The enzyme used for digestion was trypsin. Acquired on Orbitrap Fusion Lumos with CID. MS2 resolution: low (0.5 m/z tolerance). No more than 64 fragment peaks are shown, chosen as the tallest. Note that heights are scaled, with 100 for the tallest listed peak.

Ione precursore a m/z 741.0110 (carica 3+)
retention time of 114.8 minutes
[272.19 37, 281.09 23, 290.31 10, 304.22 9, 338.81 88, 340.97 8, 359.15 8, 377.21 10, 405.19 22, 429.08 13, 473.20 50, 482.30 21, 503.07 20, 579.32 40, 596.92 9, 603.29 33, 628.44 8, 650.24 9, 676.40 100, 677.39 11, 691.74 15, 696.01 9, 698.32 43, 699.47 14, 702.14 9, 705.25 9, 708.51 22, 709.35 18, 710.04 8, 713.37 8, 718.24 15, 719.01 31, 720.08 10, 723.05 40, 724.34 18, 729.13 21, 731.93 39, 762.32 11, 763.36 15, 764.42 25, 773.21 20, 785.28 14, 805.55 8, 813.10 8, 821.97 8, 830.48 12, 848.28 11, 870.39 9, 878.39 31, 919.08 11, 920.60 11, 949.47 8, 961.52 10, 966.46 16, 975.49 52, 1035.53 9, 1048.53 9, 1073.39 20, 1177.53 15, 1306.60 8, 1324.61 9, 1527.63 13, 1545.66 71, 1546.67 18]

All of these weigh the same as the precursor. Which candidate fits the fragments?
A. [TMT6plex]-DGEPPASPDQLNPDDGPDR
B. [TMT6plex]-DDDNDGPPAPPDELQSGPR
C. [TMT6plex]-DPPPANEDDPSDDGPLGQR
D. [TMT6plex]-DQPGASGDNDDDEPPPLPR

D fits best.

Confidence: 99%
Fragment matches: y2 = 272.19 | y4 = 482.30 | y5 = 579.32 | y5²⁺ = 290.31 | y6 = 676.40 | y6²⁺ = 338.81 | y7 = 805.55 | y8 = 920.60 | y9 = 1035.53 | y13²⁺ = 719.01 | y14²⁺ = 762.32 | b2 = 473.20 | b5 = 698.32 | b6 = 785.28 | b13 = 1545.66 | b13²⁺ = 773.21 | b14²⁺ = 821.97 | b15²⁺ = 870.39 | b16²⁺ = 919.08 | b17²⁺ = 975.49 | y13-H2O²⁺ = 710.04 | b13-H2O = 1527.63 | b13-H2O²⁺ = 764.42 | b14-H2O²⁺ = 813.10 | b17-H2O²⁺ = 966.46 | y6+i = 677.39 | b5+i = 699.47 | b13+i = 1546.67